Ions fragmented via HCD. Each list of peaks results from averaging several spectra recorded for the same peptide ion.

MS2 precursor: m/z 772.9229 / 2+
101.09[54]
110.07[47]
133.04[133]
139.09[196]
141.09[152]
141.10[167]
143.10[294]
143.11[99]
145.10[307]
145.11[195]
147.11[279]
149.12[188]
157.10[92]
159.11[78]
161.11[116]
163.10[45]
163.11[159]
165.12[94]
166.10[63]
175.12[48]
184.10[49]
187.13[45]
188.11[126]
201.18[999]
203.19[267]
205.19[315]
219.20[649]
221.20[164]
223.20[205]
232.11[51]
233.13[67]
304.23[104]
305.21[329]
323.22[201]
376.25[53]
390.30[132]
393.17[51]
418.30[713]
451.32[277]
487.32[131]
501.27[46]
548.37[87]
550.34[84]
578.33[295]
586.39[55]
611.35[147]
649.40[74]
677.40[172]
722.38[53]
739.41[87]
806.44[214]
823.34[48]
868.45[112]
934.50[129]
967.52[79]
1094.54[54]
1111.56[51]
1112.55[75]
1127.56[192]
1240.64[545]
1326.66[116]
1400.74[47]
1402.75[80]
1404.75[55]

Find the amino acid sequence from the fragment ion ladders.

At charge 2+, a precursor m/z of 772.9229 gives a neutral mass of 1543.831 Da.

With water plus a proton (19.018) as the starting point, the y ladder from the C-terminus reads:
y1 451.32: +432.30 = K(+304.21)
y ion 611.35: +160.03 = a mass that would fit C + G
y ion 739.41: +128.06 = Q
y ion 868.45: +129.04 = E
y ion 967.52: +99.07 = V
y ion 1127.56: +160.04 = a mass that would fit C + G
The last y ion falls 417.28 short of MH+, which corresponds to L/I with the terminal +304.21

The b series is read from the N-terminus and starts from a proton (1.007):
b1 418.30: +417.29 = L/I with the terminal +304.21
b ion 578.33: +160.03 = a mass that would fit C + G
b ion 677.40: +99.07 = V
b ion 806.44: +129.04 = E
b ion 934.50: +128.06 = Q
b ion 1094.54: +160.04 = a mass that would fit C + G
From the final b ion to the full peptide (MH+, water subtracted): 432.29 = K(+304.21)

Reading, N- to C-terminus: (+304.21)-L<gap 160.03>VEQ<gap 160.04>K(+304.21) (unresolved stretches are given as masses). I and L are not distinguished.

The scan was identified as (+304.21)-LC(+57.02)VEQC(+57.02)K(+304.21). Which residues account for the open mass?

160.03: C(+57.02), 160.031 by calculation
160.04: C(+57.02), 160.031 by calculation
Calculated mass 1543.831 Da; observed 1543.831 Da.

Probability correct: 99%
Matched peaks: 133.04 imm(C(cam)), 305.21 whole tag, 390.30 a1, 418.30 b1, 451.32 y1, 550.34 a2, 578.33 b2, 611.35 y2, 649.40 a3, 677.40 b3, 722.38 y3-NH3, 739.41 y3, 806.44 b4, 868.45 y4, 934.50 b5, 967.52 y5, 1094.54 b6, 1127.56 y6